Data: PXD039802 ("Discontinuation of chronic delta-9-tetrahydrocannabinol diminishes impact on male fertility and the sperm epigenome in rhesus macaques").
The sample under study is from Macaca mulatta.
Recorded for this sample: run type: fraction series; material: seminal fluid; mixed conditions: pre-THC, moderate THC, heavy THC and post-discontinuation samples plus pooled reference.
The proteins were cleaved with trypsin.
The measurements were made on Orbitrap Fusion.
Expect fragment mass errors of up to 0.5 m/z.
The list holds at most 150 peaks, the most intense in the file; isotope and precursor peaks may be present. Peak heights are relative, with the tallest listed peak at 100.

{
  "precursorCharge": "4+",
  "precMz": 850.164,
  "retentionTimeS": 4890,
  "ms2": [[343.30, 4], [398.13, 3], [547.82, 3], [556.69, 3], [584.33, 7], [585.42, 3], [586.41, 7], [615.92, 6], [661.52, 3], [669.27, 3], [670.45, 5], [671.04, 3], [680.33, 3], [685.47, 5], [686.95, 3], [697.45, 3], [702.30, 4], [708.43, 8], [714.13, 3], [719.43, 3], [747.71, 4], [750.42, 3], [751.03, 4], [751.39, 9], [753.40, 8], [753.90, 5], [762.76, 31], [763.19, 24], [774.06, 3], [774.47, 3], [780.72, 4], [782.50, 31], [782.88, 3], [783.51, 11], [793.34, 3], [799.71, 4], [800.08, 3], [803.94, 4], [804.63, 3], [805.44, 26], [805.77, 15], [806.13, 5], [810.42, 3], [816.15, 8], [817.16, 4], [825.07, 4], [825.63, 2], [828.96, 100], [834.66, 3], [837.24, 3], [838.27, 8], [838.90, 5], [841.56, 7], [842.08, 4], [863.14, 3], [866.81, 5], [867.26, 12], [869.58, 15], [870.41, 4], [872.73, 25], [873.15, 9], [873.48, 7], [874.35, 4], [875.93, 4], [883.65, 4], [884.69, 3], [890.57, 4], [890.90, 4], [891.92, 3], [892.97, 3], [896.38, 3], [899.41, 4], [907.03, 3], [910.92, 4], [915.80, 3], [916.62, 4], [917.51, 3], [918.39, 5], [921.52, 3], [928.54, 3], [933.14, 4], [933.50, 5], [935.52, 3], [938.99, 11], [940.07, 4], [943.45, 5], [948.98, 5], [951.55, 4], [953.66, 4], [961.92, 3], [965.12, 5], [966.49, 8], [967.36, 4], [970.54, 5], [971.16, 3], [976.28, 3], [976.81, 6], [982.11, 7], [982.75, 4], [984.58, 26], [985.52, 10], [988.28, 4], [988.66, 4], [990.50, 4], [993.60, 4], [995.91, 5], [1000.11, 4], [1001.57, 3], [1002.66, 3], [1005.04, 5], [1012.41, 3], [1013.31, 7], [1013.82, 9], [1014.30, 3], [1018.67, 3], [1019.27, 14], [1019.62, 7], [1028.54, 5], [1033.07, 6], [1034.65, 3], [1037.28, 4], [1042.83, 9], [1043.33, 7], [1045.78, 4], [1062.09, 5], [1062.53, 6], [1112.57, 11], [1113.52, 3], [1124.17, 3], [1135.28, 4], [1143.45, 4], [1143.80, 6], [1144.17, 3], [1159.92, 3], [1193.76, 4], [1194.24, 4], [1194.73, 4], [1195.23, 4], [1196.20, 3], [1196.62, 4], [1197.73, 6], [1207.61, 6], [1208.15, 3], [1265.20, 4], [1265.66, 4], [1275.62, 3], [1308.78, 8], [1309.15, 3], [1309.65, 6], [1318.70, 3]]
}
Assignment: (+304.21)-FHLGEPEASTQFMTQNYQDSPTLQAPR [0.99]
Mods: a TMTpro tag on the N-terminus
Elemental formula: C143[13C]7H226N38[15N]2O48S
Monoisotopic mass: 3396.6369 Da
Protein match: Phosphatidylethanolamine binding protein 4 (PEBP4, F6S0N0)
Position in protein: 184-210
Observed mass: 3396.627 Da
Assigned peaks: 685.47 [y6+], 751.39 [b11++], 782.50 [y7+], 869.58 [y8+], 870.41 [y8+ isotope], 984.58 [y9+], 1112.57 [y10+], 1113.52 [y10+ isotope], 1308.78 [b20++]